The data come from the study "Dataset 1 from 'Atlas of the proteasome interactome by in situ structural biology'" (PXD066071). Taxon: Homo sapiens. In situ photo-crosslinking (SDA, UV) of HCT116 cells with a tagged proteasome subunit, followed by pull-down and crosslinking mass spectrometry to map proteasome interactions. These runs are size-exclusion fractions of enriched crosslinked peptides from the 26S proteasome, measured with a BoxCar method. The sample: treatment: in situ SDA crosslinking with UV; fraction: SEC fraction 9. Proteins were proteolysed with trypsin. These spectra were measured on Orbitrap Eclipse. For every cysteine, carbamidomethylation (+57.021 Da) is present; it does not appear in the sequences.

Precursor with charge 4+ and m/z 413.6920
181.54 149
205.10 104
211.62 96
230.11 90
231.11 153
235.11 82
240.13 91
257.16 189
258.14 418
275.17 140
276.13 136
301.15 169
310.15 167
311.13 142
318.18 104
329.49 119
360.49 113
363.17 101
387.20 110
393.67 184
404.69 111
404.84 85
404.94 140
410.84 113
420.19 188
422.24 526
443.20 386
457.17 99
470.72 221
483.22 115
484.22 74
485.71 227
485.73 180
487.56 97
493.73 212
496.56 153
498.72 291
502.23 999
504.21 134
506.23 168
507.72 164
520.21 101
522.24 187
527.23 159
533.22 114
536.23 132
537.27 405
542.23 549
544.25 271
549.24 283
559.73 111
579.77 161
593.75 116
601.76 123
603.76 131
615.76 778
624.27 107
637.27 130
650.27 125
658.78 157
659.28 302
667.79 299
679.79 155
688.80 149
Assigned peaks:
y3 422.24
y2-NH3 258.14
y11-NH3^2+ 659.28
y11^2+ 667.79
y2-H2O 257.16
y11-H2O^2+ 658.78
y2 275.17
y8^2+ 504.21
y10^2+ 603.76
y9-NH3^2+ 559.73
b2 205.10
b3 318.18
y3^2+ 211.62
Candidate: FGIQAQMVTTDFQK and a calcium ion in place of two protons (+37.947 Da), position not fixed by the fragments
Confidence: 40%
Could also be: none of these, 60%
Precursor neutral mass: 1650.739 Da